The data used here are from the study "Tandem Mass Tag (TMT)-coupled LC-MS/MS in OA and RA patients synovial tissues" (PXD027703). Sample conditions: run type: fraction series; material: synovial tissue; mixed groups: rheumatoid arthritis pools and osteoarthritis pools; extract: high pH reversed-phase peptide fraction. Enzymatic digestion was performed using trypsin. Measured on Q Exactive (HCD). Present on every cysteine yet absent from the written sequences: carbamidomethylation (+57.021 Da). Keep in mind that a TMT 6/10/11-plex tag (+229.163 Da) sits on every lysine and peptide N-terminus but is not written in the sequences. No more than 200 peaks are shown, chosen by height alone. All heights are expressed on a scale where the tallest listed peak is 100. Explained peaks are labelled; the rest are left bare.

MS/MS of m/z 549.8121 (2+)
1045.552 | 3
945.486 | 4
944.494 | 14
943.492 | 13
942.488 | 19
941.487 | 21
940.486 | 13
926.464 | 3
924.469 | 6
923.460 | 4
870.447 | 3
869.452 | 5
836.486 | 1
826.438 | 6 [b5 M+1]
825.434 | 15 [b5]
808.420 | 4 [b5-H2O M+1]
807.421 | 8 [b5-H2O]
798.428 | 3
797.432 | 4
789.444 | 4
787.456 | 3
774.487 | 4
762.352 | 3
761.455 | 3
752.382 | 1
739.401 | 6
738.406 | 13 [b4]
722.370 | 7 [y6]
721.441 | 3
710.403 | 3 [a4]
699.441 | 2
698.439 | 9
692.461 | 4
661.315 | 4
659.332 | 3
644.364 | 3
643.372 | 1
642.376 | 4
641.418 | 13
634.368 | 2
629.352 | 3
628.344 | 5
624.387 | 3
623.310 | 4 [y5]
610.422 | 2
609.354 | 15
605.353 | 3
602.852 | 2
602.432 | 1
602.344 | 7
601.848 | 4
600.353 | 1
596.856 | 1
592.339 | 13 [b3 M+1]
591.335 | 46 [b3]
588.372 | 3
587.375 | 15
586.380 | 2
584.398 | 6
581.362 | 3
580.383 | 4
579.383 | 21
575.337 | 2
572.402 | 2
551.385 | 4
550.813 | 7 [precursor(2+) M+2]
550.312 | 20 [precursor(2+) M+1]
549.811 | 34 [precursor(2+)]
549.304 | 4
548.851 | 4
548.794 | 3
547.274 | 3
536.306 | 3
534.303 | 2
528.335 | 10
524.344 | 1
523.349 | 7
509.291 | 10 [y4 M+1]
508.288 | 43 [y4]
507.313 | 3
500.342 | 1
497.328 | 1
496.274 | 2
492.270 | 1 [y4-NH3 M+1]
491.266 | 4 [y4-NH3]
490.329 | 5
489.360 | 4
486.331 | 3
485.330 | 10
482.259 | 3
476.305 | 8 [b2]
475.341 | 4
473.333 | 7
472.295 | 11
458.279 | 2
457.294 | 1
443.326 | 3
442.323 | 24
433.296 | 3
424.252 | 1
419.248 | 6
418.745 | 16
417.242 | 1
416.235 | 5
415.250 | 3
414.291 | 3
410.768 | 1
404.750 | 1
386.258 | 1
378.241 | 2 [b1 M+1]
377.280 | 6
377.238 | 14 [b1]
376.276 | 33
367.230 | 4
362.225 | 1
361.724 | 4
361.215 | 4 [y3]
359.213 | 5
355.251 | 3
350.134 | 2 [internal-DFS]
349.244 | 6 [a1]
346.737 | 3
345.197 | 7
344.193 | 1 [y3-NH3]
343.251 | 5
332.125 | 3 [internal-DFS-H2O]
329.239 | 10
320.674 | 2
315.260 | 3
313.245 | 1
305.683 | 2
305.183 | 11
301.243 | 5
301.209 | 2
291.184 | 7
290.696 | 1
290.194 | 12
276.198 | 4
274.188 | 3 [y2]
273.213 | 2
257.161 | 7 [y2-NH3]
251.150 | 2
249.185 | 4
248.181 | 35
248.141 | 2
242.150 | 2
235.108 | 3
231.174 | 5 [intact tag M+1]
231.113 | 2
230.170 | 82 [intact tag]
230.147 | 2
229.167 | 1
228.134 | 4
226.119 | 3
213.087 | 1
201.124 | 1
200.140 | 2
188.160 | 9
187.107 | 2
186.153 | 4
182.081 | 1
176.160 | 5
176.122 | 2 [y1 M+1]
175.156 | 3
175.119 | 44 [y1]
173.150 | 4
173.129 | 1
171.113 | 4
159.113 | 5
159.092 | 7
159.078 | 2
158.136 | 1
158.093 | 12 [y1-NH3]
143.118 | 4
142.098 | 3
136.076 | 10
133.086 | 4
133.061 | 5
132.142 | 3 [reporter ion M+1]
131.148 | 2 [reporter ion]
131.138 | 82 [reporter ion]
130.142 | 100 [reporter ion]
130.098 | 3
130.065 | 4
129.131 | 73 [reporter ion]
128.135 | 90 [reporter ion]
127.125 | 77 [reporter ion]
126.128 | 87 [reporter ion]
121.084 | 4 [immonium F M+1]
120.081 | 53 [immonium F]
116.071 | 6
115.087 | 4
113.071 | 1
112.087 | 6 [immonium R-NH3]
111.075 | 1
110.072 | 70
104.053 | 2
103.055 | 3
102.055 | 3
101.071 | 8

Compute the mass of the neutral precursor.
1097.610 Da, calculated as (m/z − 1.00728) × 2.

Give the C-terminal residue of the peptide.
R (arginine).

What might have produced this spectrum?
1. FVDFSVR [high]